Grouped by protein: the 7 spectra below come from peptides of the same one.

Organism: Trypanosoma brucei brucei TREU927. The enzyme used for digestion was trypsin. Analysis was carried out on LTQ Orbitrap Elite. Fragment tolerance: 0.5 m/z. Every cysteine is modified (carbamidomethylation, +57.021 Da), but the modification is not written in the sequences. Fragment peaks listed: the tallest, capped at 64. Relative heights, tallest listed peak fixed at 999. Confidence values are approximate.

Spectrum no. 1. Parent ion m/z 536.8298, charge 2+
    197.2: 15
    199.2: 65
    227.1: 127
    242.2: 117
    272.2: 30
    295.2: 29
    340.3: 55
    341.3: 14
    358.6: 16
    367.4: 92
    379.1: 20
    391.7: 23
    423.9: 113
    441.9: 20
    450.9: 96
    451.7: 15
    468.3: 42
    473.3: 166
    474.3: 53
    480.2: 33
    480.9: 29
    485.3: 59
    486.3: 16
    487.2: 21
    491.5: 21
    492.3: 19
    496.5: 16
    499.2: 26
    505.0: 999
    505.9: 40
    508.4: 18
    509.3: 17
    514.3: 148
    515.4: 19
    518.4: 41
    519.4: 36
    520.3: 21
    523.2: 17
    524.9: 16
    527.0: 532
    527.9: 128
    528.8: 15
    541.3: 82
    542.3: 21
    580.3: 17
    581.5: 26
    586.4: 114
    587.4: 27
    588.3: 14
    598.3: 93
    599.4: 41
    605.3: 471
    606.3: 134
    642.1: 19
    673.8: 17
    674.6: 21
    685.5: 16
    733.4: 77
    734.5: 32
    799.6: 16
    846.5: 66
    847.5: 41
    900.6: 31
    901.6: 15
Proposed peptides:
  LLLKPSVM[Oxidation]R (99%)
Peak identities: 605.3: y5 | 367.4: y6^2 | 846.5: y7 | 423.9: y7^2 | 227.1: b2 | 340.3: b3 | 468.3: b4 | 199.2: a2 | 606.3: y5 isotope | 847.5: y7 isotope

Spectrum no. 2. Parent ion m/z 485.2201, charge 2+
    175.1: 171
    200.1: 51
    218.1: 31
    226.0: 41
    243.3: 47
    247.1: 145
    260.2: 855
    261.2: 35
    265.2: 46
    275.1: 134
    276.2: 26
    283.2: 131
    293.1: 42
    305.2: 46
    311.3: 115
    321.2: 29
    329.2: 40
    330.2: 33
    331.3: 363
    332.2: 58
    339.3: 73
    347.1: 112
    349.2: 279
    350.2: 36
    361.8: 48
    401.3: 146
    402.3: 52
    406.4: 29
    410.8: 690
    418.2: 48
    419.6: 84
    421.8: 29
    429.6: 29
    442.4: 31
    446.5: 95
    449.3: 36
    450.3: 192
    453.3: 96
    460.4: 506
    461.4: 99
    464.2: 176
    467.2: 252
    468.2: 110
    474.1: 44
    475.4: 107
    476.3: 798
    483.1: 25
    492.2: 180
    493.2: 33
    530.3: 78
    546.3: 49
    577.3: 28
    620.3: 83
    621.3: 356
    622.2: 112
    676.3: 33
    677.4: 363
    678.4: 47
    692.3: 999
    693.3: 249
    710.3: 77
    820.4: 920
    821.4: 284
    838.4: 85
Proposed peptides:
  EYGCEAKL (99%)
Peak identities: 260.2: y2 | 331.3: y3 | 460.4: y4 | 620.3: y5 | 677.4: y6 | 339.3: y6^2 | 293.1: b2 | 710.3: b6 | 838.4: b7 | 243.3: y2-17 | 442.4: y4-18 | 275.1: b2-18 | 492.2: b4-18 | 621.3: b5-18 | 692.3: b6-18 | 820.4: b7-18 | 265.2: a2 | 476.3: parent-18^2 | 461.4: y4 isotope | 493.2: b4-18 isotope | 622.2: b5-18 isotope | 678.4: y6 isotope | 693.3: b6-18 isotope

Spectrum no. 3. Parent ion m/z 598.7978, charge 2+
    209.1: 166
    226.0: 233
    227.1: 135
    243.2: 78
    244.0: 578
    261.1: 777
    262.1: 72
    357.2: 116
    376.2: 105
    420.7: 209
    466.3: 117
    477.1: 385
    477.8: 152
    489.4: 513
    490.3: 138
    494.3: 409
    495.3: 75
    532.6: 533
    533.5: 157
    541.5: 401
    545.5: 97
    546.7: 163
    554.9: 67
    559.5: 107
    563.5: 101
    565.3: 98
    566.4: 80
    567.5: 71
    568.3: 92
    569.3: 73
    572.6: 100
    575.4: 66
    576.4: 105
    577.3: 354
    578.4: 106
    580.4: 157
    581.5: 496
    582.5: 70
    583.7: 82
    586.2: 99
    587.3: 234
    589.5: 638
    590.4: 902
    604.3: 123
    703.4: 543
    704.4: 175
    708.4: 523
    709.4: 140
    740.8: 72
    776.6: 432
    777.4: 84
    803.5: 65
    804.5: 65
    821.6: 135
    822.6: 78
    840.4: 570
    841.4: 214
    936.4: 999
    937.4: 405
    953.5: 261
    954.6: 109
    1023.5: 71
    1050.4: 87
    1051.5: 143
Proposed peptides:
  DQLHVDLDNK (99%)
Peak identities: 261.1: y2 | 376.2: y3 | 489.4: y4 | 604.3: y5 | 703.4: y6 | 840.4: y7 | 420.7: y7^2 | 953.5: y8 | 541.5: y9^2 | 244.0: b2 | 357.2: b3 | 494.3: b4 | 708.4: b6 | 821.6: b7 | 936.4: b8 | 1050.4: b9 | 243.2: y2-18 | 586.2: y5-18 | 587.3: y5-17 | 226.0: b2-18 | 575.4: b5-18 | 576.4: b5-17 | 803.5: b7-18 | 804.5: b7-17 | 466.3: a4 | 477.1: b4-17 or y8^2 | 589.5: parent-18^2 | 490.3: y4 isotope | 495.3: b4 isotope | 704.4: y6 isotope | 709.4: b6 isotope | 822.6: b7 isotope | 841.4: y7 isotope | 937.4: b8 isotope | 954.6: y8 isotope

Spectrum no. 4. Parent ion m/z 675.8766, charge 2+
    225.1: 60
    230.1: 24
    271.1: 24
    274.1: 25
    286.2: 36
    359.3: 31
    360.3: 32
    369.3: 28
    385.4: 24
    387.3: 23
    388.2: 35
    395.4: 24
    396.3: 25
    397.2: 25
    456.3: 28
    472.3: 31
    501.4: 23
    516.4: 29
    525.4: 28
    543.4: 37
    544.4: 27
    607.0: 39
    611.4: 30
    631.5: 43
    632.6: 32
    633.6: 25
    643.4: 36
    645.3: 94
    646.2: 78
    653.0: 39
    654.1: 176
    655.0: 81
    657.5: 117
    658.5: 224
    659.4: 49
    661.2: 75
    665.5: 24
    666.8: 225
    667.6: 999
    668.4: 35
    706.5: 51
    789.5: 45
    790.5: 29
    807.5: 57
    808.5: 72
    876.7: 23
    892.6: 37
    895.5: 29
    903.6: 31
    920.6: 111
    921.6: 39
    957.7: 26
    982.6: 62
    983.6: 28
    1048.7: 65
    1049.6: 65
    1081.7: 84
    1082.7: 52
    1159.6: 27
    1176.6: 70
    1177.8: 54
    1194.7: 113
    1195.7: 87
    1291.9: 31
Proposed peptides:
  RIVSSYTLQQR (99%)
Peak identities: 544.4: y4 | 645.3: y5 | 808.5: y6 | 895.5: y7 | 982.6: y8 | 1081.7: y9 | 1194.7: y10 | 369.3: b3 | 456.3: b4 | 543.4: b5 | 706.5: b6 | 807.5: b7 | 920.6: b8 | 1048.7: b9 | 286.2: y2-17 | 525.4: b5-18 | 789.5: b7-18 | 903.6: b8-17 | 1159.6: b10-17 | 892.6: a8 | 666.8: parent-18^2 | 921.6: b8 isotope | 983.6: y8 isotope | 1082.7: y9 isotope | 1195.7: y10 isotope

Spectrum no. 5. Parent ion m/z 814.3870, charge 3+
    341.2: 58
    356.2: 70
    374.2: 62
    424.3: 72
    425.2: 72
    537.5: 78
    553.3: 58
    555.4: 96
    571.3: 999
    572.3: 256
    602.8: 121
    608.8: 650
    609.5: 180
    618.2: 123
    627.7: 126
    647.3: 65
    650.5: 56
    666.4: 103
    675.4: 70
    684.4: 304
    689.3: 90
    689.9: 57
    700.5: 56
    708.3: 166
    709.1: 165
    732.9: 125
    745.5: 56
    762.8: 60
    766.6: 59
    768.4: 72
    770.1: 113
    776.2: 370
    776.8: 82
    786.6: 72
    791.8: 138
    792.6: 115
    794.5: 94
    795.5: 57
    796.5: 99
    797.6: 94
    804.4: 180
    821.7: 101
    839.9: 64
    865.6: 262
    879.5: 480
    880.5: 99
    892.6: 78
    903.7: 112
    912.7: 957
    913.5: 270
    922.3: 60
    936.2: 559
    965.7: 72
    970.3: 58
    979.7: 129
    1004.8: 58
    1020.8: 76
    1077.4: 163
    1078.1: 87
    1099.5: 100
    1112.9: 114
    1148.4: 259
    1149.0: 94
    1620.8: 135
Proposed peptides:
  DEEEDPRVEYSLSAHIPANAAK (99%)
Peak identities: 571.3: y6 | 684.4: y7 | 821.7: y8 | 892.6: y9 | 979.7: y10 | 912.7: y17^2 | 608.8: y17^3 | 647.3: y18^3 | 776.2: y21^3 | 374.2: b3 | 618.2: b5 | 1099.5: b9 | 675.4: b11^2 | 1620.8: b14 | 879.5: b15^2 | 936.2: b16^2 | 1077.4: b19^2 | 1112.9: b20^2 | 1148.4: b21^2 | 553.3: y6-18 | 804.4: y8-17 | 903.7: y17-18^2 | 356.2: b3-18 | 766.6: b13-18^2 | 666.4: y7-18 or b11-18^2 | 572.3: y6 isotope

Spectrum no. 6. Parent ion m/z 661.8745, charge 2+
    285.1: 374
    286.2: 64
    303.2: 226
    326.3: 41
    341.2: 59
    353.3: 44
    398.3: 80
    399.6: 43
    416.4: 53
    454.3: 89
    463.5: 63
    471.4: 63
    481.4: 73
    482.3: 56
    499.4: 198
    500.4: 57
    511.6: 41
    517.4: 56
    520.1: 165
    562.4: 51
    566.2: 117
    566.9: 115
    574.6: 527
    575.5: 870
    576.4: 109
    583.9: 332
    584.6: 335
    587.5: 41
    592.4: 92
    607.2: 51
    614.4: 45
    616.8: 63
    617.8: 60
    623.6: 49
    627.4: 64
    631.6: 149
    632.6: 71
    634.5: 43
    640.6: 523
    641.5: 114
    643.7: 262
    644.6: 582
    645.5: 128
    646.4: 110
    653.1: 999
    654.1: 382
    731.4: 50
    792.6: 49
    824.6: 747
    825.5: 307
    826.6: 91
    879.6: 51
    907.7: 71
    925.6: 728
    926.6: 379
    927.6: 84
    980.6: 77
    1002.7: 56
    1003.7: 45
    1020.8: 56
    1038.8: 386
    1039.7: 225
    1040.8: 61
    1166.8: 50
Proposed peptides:
  GVQLTYSGTIKR (99%)
Peak identities: 303.2: y2 | 416.4: y3 | 517.4: y4 | 574.6: y5 | 824.6: y7 | 925.6: y8 | 463.5: y8^2 | 1038.8: y9 | 520.1: y9^2 | 1166.8: y10 | 583.9: y10^2 | 285.1: b3 | 398.3: b4 | 499.4: b5 | 481.4: b5-18 | 731.4: b7-18 | 1002.7: b10-18 | 471.4: a5 | 634.5: a6 | 879.6: a9 | 653.1: parent-18^2 | 825.5: y7 isotope | 926.6: y8 isotope | 1039.7: y9 isotope

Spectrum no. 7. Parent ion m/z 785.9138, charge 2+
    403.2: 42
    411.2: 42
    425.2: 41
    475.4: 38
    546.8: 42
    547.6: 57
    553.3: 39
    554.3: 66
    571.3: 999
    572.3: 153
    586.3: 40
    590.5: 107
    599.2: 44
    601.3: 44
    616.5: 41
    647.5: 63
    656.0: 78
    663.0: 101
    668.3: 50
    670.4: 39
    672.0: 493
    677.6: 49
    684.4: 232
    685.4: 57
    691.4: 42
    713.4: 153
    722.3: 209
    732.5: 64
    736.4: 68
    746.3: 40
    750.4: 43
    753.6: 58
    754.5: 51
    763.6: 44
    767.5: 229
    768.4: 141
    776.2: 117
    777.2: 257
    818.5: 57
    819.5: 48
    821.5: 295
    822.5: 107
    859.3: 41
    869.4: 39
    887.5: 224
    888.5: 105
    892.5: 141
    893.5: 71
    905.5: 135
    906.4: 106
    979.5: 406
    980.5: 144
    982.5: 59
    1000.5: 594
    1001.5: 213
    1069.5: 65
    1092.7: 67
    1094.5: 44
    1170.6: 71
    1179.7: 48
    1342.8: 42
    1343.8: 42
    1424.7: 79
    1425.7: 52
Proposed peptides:
  VEYSLSAHIPANAAK (99%)
Peak identities: 403.2: y4 | 571.3: y6 | 684.4: y7 | 821.5: y8 | 411.2: y8^2 | 892.5: y9 | 979.5: y10 | 1092.7: y11 | 546.8: y11^2 | 1179.7: y12 | 590.5: y12^2 | 1342.8: y13 | 672.0: y13^2 | 736.4: y14^2 | 750.4: b7 | 887.5: b8 | 1000.5: b9 | 1424.7: b14 | 553.3: y6-18 | 554.3: y6-17 | 663.0: y13-18^2 | 732.5: b7-18 | 869.4: b8-18 | 982.5: b9-18 | 777.2: parent-18^2 | 572.3: y6 isotope | 685.4: y7 isotope | 822.5: y8 isotope | 888.5: b8 isotope | 893.5: y9 isotope | 980.5: y10 isotope | 1001.5: b9 isotope | 1343.8: y13 isotope | 1425.7: b14 isotope

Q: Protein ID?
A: RESC1/2 CYTH-like domain-containing protein (Tb07.22O10.680, Q57XL7).

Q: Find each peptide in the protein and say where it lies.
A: LLLKPSVMR (230-238), RIVSSYTLQQR (242-252), GVQLTYSGTIKR (289-300), DQLHVDLDNK (303-312), DEEEDPRVEYSLSAHIPANAAK (416-437), VEYSLSAHIPANAAK (423-437), EYGCEAKL (466-473).

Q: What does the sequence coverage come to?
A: In residues: 72 of 473, or 15%.